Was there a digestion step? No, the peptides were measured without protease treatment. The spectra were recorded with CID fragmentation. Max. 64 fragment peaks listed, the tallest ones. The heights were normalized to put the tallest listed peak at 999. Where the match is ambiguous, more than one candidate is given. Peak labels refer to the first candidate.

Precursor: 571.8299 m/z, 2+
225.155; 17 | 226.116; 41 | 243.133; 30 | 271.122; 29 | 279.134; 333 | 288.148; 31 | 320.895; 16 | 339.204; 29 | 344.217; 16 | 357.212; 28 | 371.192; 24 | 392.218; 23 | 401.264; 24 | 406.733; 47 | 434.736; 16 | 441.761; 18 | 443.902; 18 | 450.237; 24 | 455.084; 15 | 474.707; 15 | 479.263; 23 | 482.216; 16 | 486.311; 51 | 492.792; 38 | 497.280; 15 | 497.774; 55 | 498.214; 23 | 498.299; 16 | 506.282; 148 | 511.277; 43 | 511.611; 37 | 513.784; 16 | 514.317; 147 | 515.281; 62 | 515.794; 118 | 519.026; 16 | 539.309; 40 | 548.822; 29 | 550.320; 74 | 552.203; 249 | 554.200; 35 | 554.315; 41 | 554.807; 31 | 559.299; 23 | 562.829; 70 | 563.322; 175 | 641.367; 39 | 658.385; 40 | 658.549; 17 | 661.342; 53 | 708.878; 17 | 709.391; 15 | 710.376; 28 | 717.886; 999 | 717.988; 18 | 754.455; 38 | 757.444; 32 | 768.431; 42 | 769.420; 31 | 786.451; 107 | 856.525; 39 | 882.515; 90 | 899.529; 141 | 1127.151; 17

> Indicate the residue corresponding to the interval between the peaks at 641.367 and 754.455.
That is a gap of 113.088, so it matches leucine or isoleucine (L/I) (residue mass 113.084).

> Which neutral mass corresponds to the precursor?
It is 1141.645 Da, since (m/z − 1.00728) × 2 gives that value.

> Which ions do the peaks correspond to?
658.385 -> y5, 786.451 -> y6, 899.529 -> y7, 514.317 -> y8^2, 357.212 -> b3, 641.367 -> b5, 754.455 -> b6, 882.515 -> b7, 441.761 -> b7^2, 506.282 -> b8^2, 243.133 -> y2-H2O, 371.192 -> y3-H2O, 768.431 -> y6-H2O, 769.420 -> y6-NH3, 226.116 -> b2-H2O, 339.204 -> b3-H2O, 497.280 -> b8-H2O^2, 497.774 -> b8-NH3^2, 562.829 -> p-H2O^2, 563.322 -> p-NH3^2

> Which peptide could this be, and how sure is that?
DKLQRLQEL [99%]